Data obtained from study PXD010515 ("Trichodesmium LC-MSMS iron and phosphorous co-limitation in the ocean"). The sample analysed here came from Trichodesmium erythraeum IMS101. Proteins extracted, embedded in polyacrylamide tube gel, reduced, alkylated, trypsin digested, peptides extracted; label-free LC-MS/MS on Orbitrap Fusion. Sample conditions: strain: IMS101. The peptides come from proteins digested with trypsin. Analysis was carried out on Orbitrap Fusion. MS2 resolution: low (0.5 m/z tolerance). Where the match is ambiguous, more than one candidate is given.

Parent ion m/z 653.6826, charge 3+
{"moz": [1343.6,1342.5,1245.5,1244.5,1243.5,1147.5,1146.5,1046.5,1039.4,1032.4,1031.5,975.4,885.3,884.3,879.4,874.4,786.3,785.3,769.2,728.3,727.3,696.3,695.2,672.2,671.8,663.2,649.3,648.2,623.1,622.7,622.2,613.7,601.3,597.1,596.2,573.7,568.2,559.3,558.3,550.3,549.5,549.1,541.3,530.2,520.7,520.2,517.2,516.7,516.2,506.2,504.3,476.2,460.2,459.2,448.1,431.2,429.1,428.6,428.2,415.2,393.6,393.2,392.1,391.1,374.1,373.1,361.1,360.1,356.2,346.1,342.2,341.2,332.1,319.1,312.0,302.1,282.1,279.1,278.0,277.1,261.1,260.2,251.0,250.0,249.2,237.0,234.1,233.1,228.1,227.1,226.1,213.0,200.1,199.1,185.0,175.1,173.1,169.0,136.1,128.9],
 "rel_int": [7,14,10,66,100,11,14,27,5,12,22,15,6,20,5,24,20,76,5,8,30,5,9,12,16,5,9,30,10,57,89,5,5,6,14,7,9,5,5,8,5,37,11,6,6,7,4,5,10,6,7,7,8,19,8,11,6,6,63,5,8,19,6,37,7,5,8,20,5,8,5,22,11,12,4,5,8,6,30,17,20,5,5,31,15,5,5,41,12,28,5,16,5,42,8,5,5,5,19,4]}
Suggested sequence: LLNYIVPDFVHVTESGR, 0.99
Modifications: none | Molecular formula: C90H139N23O26 | Precursor mass error: -0.1 ppm | Explained intensity: 48% | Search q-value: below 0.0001 | Protein: FeS assembly ATPase SufC (Tery_4356, Q10WM6) | Position in protein: 226-242 | Species: Trichodesmium erythraeum | Precursor neutral mass: 1958.026 Da | Residues the ladder does not order: S15-G16
What each peak is: immonium Y 136.1, y1 175.1, a2 199.1, b2 227.1, y3-NH3 302.1, y3 319.1, b3 341.2, y7++ 393.2, y4-NH3 431.2, y4 448.1, a4 476.2, b4 504.3, y9++ 516.2, y5 549.1, y10++ 573.7, y11++ 622.2, y6 648.2, y6 isotope 649.3, y12++ 671.8, y7 785.3, y7 isotope 786.3, y8 884.3, y8 isotope 885.3, y9 1031.5, y9 isotope 1032.4, y10 1146.5, y10 isotope 1147.5, y11 1243.5, y11 isotope 1244.5, y12 1342.5, y12 isotope 1343.6